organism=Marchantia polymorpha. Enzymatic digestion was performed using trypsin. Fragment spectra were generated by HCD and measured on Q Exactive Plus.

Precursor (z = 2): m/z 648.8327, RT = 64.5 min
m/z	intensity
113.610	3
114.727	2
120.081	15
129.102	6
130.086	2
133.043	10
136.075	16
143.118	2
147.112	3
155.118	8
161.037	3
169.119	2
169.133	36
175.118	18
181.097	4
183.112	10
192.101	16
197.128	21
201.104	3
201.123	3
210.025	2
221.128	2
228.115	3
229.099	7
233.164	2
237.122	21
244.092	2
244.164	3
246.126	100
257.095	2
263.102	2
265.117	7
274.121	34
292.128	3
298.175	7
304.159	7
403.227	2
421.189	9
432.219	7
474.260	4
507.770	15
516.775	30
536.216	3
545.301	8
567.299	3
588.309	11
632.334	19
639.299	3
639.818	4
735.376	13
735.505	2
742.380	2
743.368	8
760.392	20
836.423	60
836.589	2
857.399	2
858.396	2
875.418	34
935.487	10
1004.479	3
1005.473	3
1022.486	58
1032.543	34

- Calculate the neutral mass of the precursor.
  The expression (m/z − 1.00728) × 2 evaluates to 1295.651 Da.

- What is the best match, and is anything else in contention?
  YTPVTFNAVER (99%)

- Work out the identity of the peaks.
  y1	175.118
y2	304.159
y3	403.227
y4	474.260
y5	588.309
y6	735.376
y7	836.423
y8	935.487
y9	1032.543
y9 2+	516.775
y10 2+	567.299
b2	265.117
y9-H2O 2+	507.770
a2	237.122
internal-TPV	298.175
imm F	120.081
imm Y	136.075
Probably co-isolated: C[Carbamidomethyl]LFDQSLQER/2 at m/z 648.31, with b2 274.121, b3 421.189, y3 432.219, b4 536.216, y4 545.301, y5 632.334, y6 760.392, y7 875.418, y8 1022.486